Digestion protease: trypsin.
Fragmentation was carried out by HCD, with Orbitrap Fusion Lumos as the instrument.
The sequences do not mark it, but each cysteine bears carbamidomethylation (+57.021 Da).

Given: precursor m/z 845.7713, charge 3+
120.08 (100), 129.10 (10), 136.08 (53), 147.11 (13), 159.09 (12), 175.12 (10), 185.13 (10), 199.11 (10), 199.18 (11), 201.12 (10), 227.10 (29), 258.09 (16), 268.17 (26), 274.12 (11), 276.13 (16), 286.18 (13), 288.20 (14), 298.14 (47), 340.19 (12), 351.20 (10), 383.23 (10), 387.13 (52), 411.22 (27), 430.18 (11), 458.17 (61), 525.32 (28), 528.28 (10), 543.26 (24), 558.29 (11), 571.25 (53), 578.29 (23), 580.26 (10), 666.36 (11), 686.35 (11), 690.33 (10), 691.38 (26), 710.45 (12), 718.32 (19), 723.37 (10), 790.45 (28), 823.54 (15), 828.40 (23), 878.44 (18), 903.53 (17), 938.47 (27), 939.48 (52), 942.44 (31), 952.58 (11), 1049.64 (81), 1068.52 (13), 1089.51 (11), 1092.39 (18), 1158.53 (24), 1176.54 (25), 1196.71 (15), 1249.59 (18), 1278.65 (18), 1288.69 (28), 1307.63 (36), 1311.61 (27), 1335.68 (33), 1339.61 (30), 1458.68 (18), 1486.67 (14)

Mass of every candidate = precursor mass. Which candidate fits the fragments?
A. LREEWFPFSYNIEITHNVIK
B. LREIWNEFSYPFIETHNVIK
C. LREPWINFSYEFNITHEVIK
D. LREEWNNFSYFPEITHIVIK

D = LREEWNNFSYFPEITHIVIK. Series b and y, matched ions: 2 for A, 1 for B, 1 for C and 14 for D.

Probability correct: 0.99
Peak labels: 147.11 (y1); 710.45 (y6); 823.54 (y7); 952.58 (y8); 1049.64 (y9); 525.32 (y9 2+); 1196.71 (y10); 528.28 (b4); 828.40 (b6); 942.44 (b7); 1089.51 (b8); 1176.54 (b9); 1339.61 (b10); 1486.67 (b11); 129.10 (y1-H2O); 1158.53 (b9-H2O); 580.26 (b9-NH3 2+); 1311.61 (a10); 1458.68 (a11); 340.19 (int. PEI); 578.29 (int. PEITH); 691.38 (int. PEITHI); 120.08 (F immonium); 136.08 (Y immonium); 159.09 (W immonium)